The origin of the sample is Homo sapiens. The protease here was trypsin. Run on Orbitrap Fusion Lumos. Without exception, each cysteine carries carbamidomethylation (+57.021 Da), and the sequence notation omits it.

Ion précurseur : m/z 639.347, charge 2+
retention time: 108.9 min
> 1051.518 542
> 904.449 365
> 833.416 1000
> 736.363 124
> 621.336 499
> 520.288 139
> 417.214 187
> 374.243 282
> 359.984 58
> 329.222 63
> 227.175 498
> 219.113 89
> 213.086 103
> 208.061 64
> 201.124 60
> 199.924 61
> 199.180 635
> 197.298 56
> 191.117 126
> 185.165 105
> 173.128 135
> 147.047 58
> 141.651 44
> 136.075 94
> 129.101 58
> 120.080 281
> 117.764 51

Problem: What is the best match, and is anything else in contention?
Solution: LLFAPDTPFTR, probability 0.99

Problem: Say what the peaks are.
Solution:
y4	520.288
y5 +T	621.336
y6 +D	736.363
y7 +P	833.416
y7++	417.214
y8 +A	904.449
y9 +F	1051.518
b2 +LL	227.175
b3 +F	374.243
a2	199.180
int. FA-CO	191.117
int. PD	213.086
int. FA	219.113
imm(F)	120.080

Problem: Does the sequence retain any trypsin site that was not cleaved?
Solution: No, none.

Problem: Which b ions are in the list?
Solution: b2 and b3.

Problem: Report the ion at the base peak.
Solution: You are looking at y7 at m/z 833.416, which corresponds to the last 7 residues (PDTPFTR), charge 1+.

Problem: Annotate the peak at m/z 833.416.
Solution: The ion y7 gives the peak at m/z 833.416; it corresponds to the last 7 residues (PDTPFTR), charge 1+.